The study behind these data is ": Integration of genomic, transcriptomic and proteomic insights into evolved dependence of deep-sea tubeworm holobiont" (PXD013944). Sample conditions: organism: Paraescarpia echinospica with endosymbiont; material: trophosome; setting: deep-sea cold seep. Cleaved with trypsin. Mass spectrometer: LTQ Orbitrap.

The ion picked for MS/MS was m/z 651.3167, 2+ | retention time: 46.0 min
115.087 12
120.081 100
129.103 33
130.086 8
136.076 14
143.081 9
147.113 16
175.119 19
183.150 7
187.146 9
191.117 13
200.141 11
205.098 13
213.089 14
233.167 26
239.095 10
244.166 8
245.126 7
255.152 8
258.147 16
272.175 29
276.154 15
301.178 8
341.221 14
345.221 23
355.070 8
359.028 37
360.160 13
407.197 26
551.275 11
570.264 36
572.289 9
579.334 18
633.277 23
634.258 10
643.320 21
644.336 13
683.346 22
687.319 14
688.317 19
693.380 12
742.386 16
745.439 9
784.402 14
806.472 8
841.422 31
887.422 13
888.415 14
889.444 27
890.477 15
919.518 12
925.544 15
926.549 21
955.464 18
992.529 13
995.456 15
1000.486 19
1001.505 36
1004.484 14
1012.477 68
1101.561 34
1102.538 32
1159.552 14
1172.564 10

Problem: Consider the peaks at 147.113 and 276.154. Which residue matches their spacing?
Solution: The gap amounts to 129.041; the matching residue is glutamate (E) at residue mass 129.043.

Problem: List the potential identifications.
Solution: AAFGNGTLYMEK
Confidence: 99%

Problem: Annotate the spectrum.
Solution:
imm(F) 120.081
y9 1012.477
y4 570.264
y1-H2O 129.103
y7 841.422
y3 407.197
y5 683.346
y8 955.464
y2-H2O 258.147
y1 147.113
y9-NH3 995.456
y2 276.154
y10 1159.552
imm(Y) 136.076
y6 784.402
a2 115.087
b2 143.081
y1-NH3 130.086